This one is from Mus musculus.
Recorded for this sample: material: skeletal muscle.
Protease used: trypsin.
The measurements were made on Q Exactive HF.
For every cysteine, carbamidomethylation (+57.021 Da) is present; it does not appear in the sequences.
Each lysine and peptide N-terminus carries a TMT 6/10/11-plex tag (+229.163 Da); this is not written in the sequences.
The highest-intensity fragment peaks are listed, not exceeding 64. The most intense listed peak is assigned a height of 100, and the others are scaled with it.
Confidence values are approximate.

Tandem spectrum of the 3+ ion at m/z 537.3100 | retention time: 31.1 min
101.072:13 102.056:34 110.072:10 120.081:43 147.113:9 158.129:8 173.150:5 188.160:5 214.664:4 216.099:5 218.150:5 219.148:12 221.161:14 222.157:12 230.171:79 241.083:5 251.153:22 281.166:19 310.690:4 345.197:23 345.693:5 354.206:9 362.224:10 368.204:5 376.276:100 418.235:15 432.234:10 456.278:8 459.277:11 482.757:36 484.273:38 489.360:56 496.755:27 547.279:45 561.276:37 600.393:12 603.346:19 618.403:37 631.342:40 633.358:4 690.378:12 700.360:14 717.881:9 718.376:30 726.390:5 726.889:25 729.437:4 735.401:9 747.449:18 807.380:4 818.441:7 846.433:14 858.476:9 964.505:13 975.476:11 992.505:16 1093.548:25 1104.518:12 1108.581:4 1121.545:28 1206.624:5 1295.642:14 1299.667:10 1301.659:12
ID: DRFSQEEIK 0.90
Monoisotopic mass: 1608.8877 Da; Precursor error: +12.7 ppm; Explained intensity: 67%; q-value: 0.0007
Explained peaks:
101.072 13 Imm-Q
102.056 34 Imm-E
110.072 10 unknown
120.081 43 Imm-F
147.113 9 unknown
158.129 8 unknown
173.150 5 unknown
188.160 5 unknown
214.664 4 unknown
216.099 5 internal-SQ
218.150 5 unknown
219.148 12 unknown
221.161 14 unknown
222.157 12 unknown
230.171 79 whole tag
241.083 5 unknown
251.153 22 b2++
281.166 19 unknown
310.690 4 unknown
345.197 23 b1
345.693 5 unknown
354.206 9 unknown
362.224 10 unknown
368.204 5 b4++
376.276 100 y1
418.235 15 unknown
432.234 10 b5++
456.278 8 unknown
459.277 11 unknown
482.757 36 unknown
484.273 38 b2-NH3
489.360 56 y2
496.755 27 b6++
547.279 45 unknown
561.276 37 b7++
600.393 12 y3-H2O
603.346 19 unknown
618.403 37 y3
631.342 40 b3-NH3
633.358 4 y8++
690.378 12 unknown
700.360 14 unknown
717.881 9 unknown
718.376 30 b4-NH3
726.390 5 unknown
726.889 25 unknown
729.437 4 y4-H2O
735.401 9 b4
747.449 18 y4
807.380 4 unknown
818.441 7 unknown
846.433 14 b5-NH3
858.476 9 y5-NH3
964.505 13 a6
975.476 11 b6-NH3
992.505 16 b6
1093.548 25 a7
1104.518 12 b7-NH3
1108.581 4 unknown
1121.545 28 b7
1206.624 5 unknown
1295.642 14 unknown
1299.667 10 unknown
1301.659 12 unknown